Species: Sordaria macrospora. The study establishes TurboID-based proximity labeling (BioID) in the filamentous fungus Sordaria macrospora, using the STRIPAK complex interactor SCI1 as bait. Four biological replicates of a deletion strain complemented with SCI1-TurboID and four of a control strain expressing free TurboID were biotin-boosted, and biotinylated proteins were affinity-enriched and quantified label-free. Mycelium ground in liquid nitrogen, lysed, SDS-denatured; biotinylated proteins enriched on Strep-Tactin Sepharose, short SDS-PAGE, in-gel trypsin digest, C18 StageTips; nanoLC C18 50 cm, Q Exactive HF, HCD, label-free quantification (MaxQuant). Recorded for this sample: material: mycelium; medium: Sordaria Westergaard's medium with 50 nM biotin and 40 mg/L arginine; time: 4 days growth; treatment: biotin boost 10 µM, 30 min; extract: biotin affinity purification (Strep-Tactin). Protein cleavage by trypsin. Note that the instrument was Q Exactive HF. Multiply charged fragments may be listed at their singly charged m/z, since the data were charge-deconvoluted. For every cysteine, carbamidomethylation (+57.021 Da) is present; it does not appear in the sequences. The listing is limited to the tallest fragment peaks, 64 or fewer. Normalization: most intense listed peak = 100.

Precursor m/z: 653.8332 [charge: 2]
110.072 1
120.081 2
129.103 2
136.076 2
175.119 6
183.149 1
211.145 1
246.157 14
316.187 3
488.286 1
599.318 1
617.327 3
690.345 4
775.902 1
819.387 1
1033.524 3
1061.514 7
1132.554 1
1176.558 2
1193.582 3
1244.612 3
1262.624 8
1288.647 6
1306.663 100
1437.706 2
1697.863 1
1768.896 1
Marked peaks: 1306.66 is parent | 246.16 is y2 | 1061.51 is b9 | 175.12 is y1 | 690.35 is b6 | 1193.58 is y10 | 617.33 is y5 | 1033.52 is a9 | 1176.56 is y10-NH3 | 183.15 is a2 | 211.15 is b2 | 1132.55 is b10 | 819.39 is b7 | 599.32 is y5-H2O | 488.29 is y4
Proposed peptide: LPLTQDEIEAR with a sodium ion in place of a proton (+21.982 Da) (unlocalised)
Confidence: 0.90
Alternatives: n/a
Protein match: Uncharacterized protein (SMACR_01282, A0A8S8ZXI4); Species: Sordaria macrospora; Measured neutral mass: 1305.652 Da